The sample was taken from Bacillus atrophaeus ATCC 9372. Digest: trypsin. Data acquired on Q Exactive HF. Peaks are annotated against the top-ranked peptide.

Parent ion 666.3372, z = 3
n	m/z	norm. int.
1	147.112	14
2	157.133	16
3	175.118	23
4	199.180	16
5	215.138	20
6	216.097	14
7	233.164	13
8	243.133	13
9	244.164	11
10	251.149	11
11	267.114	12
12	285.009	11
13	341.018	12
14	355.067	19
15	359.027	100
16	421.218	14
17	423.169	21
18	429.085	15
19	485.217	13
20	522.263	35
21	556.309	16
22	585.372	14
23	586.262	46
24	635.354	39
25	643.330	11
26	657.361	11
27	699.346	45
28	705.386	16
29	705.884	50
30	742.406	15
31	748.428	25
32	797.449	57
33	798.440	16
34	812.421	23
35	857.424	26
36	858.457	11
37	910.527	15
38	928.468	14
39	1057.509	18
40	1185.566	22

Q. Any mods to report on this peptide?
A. Yes; oxidation on M16.

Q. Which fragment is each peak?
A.
175.12 y1 +R
485.22 y3 +YM(+15.99)
586.26 y4 +T
699.35 y5 +L
812.42 y6 +I
556.31 b5
643.33 b6 +S
742.41 b7 +V
857.42 b8 +D
928.47 b9 +A
1057.51 b10 +E
1185.57 b11 +Q
421.22 y3-CH4SO
522.26 y4-CH4SO
748.43 y6-CH4SO

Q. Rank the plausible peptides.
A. KQDALSVDAEQILTYM(+15.99)R, 99%